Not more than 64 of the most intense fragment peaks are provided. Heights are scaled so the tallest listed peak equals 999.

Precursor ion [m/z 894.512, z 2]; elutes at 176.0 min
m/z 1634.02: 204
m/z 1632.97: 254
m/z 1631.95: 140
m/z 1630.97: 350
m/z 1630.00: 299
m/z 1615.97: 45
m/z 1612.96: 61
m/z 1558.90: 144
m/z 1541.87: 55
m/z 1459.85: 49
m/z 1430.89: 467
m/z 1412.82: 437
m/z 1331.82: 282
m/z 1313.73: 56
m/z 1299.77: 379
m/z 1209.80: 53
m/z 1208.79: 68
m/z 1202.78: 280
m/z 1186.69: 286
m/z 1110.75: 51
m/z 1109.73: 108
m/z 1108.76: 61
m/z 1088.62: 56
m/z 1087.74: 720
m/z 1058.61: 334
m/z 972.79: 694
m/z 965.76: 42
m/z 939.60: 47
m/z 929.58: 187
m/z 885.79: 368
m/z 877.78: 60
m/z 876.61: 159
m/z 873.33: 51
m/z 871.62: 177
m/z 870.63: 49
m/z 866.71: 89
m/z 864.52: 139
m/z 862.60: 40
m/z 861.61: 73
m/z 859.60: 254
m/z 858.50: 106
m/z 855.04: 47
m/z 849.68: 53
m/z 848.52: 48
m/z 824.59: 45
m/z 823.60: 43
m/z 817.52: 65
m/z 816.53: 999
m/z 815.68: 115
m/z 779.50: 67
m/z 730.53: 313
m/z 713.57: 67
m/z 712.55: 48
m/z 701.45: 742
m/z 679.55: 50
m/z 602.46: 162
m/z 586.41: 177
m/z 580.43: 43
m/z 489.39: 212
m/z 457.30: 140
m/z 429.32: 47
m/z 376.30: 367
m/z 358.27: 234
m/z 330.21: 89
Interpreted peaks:
- y(1) +K[+229.1629], 376.30
- y(2) +L, 489.39
- y(3) +L, 602.46
- y(4) +Q, 730.53
- y(5) +Q[+0.9840], 859.60
- y(6) +I, 972.79
- y(7) +D, 1087.74
- y(8) +D, 1202.78
- y(9) +E, 1331.82
- y(10) +V, 1430.89
- b(1) +[+229.1629]-Q, 358.27
- b(2) +V, 457.30
- b(3) +E, 586.41
- b(4) +D, 701.45
- b(5) +D, 816.53
- b(6) +I, 929.58
- b(7) +Q[+0.9840], 1058.61
- b(8) +Q, 1186.69
- b(9) +L, 1299.77
- b(10) +L, 1412.82
- y(4)-H2O, 712.55
- y(4)-NH3, 713.57
- y(9)-H2O, 1313.73
- a(1), 330.21
- a(2), 429.32
- prec-H2O²⁺, 885.79
- b(5) 13C, 817.52
- y(7) 13C, 1088.62
Rank 1: [+229.1629]-QVEDDIQ[+0.9840]QLLK[+229.1629] (confidence 99%)
Monoisotopic mass: 1787.0082 Da | Intensity explained: 71% | Backbone bonds with an ion: 10 of 10 | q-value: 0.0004 | Protein: 26S proteasome regulatory subunit 7 (PSMC2, P35998) | Location: 47-57 | Protein's organism: Homo sapiens | Measured neutral mass: 1787.009 Da | Residues the ladder does not order: none

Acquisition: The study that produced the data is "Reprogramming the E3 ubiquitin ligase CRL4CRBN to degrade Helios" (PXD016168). The sample under study is from Homo sapiens. Recorded for this sample: run type: fraction series; strain: Jurkat; material: cells; health: T-cell acute lymphoblastic leukemia cell line; time: 4 hours; tmt channels: vehicle (DMSO) x3, ALV1 1 µM, ALV2 1 µM; fraction: 11. Enzymatic digestion was performed using trypsin. Instrument = Orbitrap Fusion Lumos; fragmentation = CID. The fragment scans are low resolution (about ±0.5 m/z).